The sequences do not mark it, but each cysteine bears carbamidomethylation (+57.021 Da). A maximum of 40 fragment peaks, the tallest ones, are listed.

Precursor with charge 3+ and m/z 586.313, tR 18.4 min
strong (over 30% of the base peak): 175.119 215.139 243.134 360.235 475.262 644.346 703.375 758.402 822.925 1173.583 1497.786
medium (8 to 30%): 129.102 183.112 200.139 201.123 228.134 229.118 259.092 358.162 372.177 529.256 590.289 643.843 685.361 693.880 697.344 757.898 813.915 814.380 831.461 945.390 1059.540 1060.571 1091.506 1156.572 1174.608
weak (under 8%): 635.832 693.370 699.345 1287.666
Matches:
- IEEVLNNNKLDN[Deamidated]GKR (confidence 0.99)
Modifications: deamidation on N12
Share of listed intensity explained: 73%
From protein: HPt domain-containing protein (SMACR_06235, A0A8S8ZMH7)
Protein's organism: Sordaria macrospora
Neutral mass: 1755.917 Da
Order not shown by the fragments: I1-E2, G13-K14
Peak assignments:
  175.119 y1
  200.139 internal LN-CO
  201.123 internal EV-CO
  215.139 a2
  228.134 internal LN
  229.118 internal EV
  243.134 b2
  259.092 internal EE
  358.162 internal EEV
  360.235 y3
  372.177 b3
  475.262 y4
  590.289 y5
  643.843 y11^2
  685.361 y6-H2O
  693.370 y12^2
  699.345 b12^2
  703.375 y6
  757.898 y13^2
  813.915 y14-NH3^2
  831.461 y7
  1059.540 y9
  1156.572 y10-NH3
  1173.583 y10
  1497.786 y13-NH3

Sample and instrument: Organism of origin: Sordaria macrospora. Experimental condition: strain: R19027 (wild type); genotype: wild type; genome: PRJNA391581; material: mycelium; time: 7 days; medium: BMM liquid medium; method: trypsin digestion, pH 8. Peptides were produced with trypsin as the protease.